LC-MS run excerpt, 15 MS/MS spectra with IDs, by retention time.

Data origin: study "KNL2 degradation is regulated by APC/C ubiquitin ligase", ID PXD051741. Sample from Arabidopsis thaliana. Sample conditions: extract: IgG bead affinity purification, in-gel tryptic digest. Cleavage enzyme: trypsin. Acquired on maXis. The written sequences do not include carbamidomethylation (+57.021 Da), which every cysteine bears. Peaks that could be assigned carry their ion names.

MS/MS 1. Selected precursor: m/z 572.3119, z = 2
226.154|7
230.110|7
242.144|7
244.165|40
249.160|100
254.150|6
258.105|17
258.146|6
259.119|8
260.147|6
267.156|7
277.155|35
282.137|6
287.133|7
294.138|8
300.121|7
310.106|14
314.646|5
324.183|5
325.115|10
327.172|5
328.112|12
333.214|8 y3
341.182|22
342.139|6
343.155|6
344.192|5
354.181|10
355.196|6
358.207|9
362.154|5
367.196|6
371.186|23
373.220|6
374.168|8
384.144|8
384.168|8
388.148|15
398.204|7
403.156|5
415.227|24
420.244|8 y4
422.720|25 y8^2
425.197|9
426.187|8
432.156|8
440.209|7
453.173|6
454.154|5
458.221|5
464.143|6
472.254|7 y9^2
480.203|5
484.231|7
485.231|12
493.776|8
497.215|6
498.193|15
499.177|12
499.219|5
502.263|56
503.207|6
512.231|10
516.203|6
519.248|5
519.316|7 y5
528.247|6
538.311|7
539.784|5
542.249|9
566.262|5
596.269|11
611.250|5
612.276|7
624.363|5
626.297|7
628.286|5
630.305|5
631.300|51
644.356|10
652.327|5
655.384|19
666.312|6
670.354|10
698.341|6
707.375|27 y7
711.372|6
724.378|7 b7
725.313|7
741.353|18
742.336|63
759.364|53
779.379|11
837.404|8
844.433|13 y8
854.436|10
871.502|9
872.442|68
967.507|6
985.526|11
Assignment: LSVHGMVSSVK
Probability correct: 90%
Monoisotopic mass: 1142.6118 Da
Observed mass: 1142.609 Da
Residues the ladder does not order: L1-S2, G5-M6, S9-K11

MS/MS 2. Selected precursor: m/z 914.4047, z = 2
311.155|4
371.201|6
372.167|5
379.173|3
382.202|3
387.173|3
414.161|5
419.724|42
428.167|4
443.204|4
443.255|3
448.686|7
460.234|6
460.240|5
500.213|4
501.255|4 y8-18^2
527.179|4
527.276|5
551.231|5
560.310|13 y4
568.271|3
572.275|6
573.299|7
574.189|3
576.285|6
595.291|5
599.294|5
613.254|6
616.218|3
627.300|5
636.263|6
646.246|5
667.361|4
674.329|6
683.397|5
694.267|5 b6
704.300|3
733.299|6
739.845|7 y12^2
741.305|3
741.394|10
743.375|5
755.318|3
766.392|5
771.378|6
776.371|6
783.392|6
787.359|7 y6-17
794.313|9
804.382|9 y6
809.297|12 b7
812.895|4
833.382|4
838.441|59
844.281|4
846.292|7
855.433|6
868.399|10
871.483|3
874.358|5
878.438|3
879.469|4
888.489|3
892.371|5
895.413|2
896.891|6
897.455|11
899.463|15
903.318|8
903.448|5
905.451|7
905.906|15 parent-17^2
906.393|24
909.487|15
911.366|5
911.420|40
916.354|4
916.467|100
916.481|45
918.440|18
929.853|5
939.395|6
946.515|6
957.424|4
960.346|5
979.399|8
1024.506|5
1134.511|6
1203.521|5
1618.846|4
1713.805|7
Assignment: FSDENTDSKEDNWLK
Probability correct: 90%
Monoisotopic mass: 1826.7959 Da
Observed mass: 1826.795 Da
Residues the ladder does not order: F1-D3, E4-T6, S8-K9, E10-D11, N12-K15

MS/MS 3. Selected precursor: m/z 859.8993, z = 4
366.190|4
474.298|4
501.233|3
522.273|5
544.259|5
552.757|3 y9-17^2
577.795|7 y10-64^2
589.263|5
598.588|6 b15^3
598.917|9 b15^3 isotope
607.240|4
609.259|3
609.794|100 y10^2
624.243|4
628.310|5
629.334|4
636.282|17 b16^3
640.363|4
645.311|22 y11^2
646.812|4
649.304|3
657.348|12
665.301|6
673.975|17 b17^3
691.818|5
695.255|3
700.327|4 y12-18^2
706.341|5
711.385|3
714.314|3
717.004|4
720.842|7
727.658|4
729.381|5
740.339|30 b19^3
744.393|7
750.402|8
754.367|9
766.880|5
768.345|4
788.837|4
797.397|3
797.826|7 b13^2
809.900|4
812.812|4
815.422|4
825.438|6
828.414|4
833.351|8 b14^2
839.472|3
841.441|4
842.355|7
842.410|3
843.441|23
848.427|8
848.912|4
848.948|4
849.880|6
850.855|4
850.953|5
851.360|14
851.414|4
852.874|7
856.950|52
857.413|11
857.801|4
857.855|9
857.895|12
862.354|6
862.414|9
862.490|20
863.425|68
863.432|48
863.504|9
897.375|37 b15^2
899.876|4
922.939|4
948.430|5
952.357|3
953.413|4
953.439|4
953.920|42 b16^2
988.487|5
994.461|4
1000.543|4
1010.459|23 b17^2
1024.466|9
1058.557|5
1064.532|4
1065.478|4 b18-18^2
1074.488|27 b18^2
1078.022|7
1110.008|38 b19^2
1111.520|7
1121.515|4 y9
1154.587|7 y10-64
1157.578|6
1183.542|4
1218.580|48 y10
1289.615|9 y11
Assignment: NM[+15.9949]GYHHQPEHEAFAQLLQAPQEDSQM[+15.9949]LVR
Probability correct: 90%
Monoisotopic mass: 3435.5725 Da
Observed mass: 3435.568 Da
Residues the ladder does not order: N1-F13, Q21-R29

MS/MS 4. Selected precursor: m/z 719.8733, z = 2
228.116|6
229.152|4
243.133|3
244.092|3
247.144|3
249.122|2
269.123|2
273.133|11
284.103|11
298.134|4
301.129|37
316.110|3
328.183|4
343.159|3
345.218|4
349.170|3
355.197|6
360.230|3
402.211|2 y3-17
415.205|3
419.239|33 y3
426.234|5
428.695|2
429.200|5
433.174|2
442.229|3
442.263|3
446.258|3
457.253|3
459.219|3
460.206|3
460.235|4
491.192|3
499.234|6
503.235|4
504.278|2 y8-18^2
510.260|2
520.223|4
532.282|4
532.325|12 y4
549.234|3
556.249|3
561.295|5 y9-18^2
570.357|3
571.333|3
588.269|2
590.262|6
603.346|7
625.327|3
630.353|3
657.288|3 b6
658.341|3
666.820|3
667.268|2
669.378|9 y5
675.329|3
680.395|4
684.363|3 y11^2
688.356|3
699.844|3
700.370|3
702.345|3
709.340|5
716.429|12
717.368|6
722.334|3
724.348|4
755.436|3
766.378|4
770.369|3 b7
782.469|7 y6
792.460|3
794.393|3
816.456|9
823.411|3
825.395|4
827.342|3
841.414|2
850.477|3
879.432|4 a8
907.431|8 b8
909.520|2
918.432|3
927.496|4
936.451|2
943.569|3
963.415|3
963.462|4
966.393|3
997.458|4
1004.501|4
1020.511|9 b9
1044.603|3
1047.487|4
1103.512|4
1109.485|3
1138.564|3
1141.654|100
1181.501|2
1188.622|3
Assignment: ALDNDQLHIPFR
Probability correct: 90%
Monoisotopic mass: 1437.7365 Da
Observed mass: 1437.732 Da
Residues the ladder does not order: L2-Q6, P10-R12

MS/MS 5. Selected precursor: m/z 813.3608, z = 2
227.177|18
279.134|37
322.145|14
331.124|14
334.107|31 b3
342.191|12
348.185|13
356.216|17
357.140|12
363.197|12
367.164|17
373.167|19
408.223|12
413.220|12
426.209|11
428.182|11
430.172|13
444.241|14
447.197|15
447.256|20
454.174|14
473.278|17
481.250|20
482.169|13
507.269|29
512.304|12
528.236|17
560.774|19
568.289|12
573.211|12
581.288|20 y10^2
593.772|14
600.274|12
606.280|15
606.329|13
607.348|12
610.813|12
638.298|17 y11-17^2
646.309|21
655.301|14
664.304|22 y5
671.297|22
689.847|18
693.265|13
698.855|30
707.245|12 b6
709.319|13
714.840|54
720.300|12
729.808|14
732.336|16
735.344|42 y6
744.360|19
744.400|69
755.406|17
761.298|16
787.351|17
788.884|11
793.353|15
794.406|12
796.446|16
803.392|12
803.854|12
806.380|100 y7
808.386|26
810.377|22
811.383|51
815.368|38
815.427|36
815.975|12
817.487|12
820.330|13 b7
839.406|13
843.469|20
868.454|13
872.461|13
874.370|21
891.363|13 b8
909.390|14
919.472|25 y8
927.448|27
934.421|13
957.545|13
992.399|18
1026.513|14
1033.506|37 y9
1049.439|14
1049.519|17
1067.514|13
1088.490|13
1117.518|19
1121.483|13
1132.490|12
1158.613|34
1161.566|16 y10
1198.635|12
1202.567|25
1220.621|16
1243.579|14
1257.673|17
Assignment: SMDMQNIAAMEQTR
Probability correct: 99%
Monoisotopic mass: 1624.7007 Da
Observed mass: 1624.707 Da
Residues the ladder does not order: S1-D3, M10-R14

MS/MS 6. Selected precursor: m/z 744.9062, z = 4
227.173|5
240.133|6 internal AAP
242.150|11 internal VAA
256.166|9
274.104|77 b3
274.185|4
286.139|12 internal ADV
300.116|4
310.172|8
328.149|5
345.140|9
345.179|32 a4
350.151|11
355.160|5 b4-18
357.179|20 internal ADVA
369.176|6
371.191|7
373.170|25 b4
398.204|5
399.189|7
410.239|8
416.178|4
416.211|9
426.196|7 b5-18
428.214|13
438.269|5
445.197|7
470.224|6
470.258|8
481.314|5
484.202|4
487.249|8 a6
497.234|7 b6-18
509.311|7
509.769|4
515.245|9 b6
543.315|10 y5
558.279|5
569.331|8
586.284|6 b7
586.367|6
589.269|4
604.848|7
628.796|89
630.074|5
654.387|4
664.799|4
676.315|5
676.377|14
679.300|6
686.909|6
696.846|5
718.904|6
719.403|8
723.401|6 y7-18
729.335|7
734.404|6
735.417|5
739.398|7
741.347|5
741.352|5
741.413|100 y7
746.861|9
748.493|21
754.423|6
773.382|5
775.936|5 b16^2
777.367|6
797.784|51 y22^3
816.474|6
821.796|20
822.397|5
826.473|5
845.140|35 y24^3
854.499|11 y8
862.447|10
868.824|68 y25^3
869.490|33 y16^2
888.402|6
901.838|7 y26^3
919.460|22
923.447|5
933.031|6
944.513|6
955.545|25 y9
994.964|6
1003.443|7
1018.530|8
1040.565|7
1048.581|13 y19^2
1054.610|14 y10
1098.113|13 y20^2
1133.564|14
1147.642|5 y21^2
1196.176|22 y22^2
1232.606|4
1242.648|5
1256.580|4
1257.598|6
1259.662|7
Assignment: SADVAAAPVVTEKPITDKEVTIPTPVAEK
Probability correct: 99%
Monoisotopic mass: 2975.6067 Da
Observed mass: 2975.596 Da
Residues the ladder does not order: S1-D3, T11-K13, P14-T16, D17-E19, P23-T24, P25-K29

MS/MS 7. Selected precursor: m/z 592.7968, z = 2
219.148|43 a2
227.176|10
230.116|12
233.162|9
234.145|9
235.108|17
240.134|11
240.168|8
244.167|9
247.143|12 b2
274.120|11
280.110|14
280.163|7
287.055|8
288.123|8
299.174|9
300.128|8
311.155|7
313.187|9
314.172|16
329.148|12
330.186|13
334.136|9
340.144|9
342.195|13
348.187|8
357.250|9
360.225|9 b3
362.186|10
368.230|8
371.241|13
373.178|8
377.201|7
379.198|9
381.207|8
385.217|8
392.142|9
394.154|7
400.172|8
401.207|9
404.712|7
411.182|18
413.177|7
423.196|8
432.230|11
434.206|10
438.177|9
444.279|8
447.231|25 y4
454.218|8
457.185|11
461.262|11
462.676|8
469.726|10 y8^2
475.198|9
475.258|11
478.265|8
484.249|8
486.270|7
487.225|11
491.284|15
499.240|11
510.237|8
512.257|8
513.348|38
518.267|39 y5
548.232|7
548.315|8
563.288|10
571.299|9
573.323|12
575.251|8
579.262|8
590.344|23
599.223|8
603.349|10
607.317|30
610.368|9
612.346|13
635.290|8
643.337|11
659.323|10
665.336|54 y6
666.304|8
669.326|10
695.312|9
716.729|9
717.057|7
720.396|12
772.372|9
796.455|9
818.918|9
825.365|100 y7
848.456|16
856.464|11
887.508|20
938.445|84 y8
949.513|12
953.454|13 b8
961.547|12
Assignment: FVICFASQGR
Probability correct: 99%
Monoisotopic mass: 1183.5808 Da
Observed mass: 1183.579 Da
Residues the ladder does not order: F1-V2, S7-Q8, G9-R10

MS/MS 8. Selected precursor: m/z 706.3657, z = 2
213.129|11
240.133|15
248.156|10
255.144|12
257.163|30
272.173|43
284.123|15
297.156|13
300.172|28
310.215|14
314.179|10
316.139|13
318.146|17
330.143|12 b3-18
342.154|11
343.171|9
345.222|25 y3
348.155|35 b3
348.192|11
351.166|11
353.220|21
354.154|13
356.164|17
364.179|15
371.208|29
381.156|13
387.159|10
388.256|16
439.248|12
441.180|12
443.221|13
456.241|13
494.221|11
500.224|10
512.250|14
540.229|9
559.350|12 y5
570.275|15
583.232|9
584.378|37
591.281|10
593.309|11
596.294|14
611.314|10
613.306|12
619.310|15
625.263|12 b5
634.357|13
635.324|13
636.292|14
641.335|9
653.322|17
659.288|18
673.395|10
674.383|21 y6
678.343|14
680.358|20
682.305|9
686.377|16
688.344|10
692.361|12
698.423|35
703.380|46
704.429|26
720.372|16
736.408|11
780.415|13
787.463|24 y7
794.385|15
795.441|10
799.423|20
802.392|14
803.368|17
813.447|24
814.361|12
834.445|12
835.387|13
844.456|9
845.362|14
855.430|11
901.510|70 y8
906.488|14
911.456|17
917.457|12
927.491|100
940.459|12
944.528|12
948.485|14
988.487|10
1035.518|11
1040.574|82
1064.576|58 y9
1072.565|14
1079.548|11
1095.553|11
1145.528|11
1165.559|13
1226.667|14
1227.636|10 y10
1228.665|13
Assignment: SPYYNIDLTGIR
Probability correct: 99%
Monoisotopic mass: 1410.7143 Da
Observed mass: 1410.717 Da
Residues the ladder does not order: S1-P2, L8-T9, G10-R12
Probable co-eluting peptide: ALWLNDNPVLQK/2 at m/z 705.89, with b3 371.208, y3 388.256, y5 584.378, y6 698.423, y7 813.447, y8 927.491, y9 1040.574

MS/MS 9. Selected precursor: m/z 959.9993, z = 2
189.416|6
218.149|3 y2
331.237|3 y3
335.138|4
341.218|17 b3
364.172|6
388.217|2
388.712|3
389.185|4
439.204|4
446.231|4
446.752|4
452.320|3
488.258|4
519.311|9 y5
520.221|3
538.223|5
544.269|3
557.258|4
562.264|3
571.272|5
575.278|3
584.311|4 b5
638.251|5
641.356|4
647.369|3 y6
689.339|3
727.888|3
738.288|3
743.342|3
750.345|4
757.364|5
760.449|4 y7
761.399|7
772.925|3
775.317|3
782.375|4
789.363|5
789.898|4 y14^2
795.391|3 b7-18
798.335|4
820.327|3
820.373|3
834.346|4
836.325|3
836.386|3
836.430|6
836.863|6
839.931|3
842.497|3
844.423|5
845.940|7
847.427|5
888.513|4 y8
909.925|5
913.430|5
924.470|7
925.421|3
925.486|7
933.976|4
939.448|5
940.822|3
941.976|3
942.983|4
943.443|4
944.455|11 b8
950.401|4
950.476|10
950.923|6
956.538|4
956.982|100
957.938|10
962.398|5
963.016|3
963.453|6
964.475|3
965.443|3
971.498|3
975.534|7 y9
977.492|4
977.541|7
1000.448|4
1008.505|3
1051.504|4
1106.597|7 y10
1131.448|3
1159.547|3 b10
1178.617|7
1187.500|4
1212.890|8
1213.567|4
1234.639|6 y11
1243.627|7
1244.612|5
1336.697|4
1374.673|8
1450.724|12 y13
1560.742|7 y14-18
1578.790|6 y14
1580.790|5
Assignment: NLIQDTQMSQLQSTLAK
Probability correct: 99%
Monoisotopic mass: 1917.9830 Da
Observed mass: 1917.984 Da
Residues the ladder does not order: N1-I3, S13-T14, A16-K17

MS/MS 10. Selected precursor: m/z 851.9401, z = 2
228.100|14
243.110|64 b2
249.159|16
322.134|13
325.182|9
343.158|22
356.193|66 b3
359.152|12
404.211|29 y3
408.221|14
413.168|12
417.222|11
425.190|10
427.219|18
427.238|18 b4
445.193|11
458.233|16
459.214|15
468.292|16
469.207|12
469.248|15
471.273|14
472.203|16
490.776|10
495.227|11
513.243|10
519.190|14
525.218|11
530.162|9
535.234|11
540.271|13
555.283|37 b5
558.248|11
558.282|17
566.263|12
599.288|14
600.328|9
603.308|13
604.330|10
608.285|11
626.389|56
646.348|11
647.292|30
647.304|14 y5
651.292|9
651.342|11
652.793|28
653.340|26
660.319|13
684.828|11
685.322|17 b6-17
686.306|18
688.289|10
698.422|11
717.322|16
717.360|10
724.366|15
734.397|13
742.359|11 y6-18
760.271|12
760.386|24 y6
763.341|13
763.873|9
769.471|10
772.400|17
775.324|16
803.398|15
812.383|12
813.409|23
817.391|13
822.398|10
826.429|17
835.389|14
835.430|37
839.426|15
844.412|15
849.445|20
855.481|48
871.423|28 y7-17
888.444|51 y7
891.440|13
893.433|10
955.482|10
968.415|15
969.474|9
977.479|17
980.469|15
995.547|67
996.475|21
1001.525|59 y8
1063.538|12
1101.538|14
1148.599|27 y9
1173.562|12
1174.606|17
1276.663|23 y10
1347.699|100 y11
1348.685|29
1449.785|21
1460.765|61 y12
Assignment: NQIAQFLQLDQEQK
Probability correct: 99%
Monoisotopic mass: 1701.8686 Da
Observed mass: 1701.866 Da
Residues the ladder does not order: N1-Q2, D10-Q11, E12-K14

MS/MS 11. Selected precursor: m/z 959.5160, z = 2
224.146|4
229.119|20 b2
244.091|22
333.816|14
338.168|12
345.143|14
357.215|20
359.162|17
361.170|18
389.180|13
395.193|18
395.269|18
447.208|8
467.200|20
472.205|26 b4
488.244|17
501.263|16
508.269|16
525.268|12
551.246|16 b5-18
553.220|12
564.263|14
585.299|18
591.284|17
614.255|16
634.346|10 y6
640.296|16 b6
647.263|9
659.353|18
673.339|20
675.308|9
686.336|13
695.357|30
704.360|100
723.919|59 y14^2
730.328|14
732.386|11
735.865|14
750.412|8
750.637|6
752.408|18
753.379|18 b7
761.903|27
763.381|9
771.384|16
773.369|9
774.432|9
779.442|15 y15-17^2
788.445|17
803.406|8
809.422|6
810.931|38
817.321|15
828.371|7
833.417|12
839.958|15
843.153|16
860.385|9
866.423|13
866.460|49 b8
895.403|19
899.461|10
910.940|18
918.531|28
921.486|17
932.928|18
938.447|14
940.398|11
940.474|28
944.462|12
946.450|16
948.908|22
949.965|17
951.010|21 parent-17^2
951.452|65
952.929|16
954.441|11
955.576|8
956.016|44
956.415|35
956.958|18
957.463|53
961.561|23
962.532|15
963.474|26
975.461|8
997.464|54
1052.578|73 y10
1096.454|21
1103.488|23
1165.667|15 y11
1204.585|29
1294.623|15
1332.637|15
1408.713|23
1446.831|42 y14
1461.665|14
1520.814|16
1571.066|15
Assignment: DIDQPALIPHIAEASSLK
Probability correct: 90%
Monoisotopic mass: 1917.0207 Da
Observed mass: 1917.017 Da
Residues the ladder does not order: D1-I2, D3-Q4, P5-A6, P9-A12, E13-K18

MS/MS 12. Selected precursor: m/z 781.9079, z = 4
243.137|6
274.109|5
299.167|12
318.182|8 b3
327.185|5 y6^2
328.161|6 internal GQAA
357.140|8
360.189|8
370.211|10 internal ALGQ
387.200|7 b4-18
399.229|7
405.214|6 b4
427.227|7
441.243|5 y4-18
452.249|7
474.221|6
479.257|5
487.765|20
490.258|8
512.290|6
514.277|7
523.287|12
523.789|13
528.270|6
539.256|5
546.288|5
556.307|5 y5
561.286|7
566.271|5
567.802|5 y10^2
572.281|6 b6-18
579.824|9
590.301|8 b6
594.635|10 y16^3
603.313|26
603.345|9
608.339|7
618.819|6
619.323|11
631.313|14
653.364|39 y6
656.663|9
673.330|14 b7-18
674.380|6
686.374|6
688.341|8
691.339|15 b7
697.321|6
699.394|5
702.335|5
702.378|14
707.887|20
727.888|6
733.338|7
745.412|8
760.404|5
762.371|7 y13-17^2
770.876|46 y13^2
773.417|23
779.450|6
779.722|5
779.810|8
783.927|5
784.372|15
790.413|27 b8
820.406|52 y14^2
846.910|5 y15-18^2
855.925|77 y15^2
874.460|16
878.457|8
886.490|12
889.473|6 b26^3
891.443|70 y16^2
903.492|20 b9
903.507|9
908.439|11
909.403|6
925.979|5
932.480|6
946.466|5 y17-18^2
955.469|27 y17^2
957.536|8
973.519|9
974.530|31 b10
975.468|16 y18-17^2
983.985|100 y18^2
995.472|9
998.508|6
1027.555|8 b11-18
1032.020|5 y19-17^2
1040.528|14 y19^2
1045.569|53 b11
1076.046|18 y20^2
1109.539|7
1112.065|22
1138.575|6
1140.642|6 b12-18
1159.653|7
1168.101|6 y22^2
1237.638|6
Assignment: LGFSGQTVLAALGQAAVYNEEHSKPPPNTK
Probability correct: 99%
Monoisotopic mass: 3123.5989 Da
Observed mass: 3123.602 Da
Residues the ladder does not order: L1-F3, G5-Q6, Y18-E20, E21-K24, P27-K30

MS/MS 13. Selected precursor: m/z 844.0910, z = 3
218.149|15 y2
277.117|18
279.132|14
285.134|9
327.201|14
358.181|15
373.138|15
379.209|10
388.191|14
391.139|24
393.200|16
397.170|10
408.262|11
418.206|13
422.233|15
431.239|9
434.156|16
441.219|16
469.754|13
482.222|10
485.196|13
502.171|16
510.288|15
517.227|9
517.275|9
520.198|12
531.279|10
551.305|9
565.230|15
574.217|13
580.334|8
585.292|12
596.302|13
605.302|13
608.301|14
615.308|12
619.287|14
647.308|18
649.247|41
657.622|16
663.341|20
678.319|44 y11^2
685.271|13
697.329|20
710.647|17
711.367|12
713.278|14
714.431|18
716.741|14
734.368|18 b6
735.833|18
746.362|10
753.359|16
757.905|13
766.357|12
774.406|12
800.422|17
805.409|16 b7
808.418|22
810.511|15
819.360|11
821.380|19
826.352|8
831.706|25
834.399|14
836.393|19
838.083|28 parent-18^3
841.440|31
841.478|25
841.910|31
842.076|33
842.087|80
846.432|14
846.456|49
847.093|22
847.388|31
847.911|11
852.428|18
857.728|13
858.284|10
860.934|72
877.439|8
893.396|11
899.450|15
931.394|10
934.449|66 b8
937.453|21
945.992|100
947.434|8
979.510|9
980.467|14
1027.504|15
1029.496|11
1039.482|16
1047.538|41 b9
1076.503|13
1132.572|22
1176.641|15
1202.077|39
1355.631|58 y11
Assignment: KAEEYLAELKPETLYEEFEAK
Probability correct: 90%
Monoisotopic mass: 2529.2527 Da
Observed mass: 2529.251 Da
Residues the ladder does not order: K1-L6, P11-E19, A20-K21

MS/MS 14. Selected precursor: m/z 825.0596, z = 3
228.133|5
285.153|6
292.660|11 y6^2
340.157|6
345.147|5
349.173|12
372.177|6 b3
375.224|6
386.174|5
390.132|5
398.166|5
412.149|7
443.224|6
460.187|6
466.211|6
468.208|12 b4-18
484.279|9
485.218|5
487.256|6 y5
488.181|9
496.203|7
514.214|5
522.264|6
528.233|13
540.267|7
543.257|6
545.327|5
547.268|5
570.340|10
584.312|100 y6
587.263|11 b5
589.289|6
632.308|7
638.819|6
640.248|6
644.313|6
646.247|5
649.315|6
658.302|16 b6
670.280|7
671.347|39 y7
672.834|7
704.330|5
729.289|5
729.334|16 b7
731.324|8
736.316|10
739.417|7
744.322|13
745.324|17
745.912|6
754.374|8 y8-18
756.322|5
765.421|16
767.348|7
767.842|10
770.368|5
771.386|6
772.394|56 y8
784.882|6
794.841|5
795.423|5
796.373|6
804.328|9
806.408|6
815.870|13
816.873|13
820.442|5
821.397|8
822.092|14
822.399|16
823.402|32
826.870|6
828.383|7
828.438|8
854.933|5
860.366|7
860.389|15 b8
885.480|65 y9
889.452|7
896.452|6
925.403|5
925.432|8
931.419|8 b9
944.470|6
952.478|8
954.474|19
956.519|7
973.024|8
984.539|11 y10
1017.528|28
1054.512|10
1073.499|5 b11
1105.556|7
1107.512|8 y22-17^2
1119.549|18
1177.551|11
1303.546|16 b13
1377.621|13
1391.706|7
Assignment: IEENTAAMAAADDWVLTSPPAGSR
Probability correct: 99%
Monoisotopic mass: 2472.1591 Da
Observed mass: 2472.157 Da
Residues the ladder does not order: I1-E3, N4-T5, P20-R24

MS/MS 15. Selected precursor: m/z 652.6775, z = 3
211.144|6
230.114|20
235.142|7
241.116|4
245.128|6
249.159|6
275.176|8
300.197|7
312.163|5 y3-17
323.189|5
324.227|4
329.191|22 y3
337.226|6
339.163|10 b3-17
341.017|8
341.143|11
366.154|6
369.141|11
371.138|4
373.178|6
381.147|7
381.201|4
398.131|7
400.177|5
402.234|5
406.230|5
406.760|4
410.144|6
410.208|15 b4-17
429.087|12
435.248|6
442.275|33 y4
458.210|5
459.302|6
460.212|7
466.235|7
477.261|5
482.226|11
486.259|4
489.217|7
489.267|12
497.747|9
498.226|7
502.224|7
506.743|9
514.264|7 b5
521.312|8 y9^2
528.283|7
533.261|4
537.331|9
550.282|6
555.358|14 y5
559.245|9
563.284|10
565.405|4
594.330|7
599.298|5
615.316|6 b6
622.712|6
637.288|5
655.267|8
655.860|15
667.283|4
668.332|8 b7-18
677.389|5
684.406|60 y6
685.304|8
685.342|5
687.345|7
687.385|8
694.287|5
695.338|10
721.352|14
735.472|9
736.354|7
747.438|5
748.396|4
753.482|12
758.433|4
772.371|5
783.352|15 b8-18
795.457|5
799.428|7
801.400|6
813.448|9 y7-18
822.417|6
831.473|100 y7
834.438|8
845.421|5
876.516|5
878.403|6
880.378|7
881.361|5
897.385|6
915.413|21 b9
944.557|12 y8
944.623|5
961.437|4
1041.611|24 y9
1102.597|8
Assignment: QINASTADNPLFEILGPR
Probability correct: 99%
Monoisotopic mass: 1955.0112 Da
Observed mass: 1955.011 Da
Residues the ladder does not order: Q1-S5, A7-N9, G16-R18